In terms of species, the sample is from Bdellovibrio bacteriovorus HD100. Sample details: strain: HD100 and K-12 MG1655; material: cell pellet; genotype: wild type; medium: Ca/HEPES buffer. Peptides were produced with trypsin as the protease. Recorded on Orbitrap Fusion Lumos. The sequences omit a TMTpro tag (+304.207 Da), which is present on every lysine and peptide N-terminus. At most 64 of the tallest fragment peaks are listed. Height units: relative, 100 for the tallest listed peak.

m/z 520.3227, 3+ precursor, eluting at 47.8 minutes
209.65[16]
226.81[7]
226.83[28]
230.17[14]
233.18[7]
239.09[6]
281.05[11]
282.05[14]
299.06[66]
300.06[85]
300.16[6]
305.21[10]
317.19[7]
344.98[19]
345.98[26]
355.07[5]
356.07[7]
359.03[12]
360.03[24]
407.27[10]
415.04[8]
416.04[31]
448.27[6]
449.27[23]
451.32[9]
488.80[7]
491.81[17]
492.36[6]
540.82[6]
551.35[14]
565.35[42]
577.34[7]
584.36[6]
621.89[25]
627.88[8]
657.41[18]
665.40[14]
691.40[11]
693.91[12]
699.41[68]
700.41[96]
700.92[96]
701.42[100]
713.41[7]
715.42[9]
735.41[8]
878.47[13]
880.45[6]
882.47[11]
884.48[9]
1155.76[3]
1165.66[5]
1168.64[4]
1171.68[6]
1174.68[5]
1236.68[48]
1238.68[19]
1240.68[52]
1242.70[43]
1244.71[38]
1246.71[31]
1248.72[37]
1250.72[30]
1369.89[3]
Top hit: SKGTFIAAR (90%)
Mods: only the fixed ones | Monoisotopic mass: 1557.9488 Da | Error: -1.6 ppm | Protein: Methionine--tRNA ligase (metG, Q6MMA3) | Location: 333-341 | Taxon: Bdellovibrio bacteriovorus | Observed mass: 1557.946 Da | Order not shown by the fragments: G3-T4, A8-R9
Ions assigned: 300.16 (y3-17), 305.21 (tag ion), 317.19 (y3), 491.81 (b4^2), 565.35 (b5^2), 577.34 (y5), 584.36 (y8^2), 621.89 (b6^2), 657.41 (b7^2), 735.41 (y7)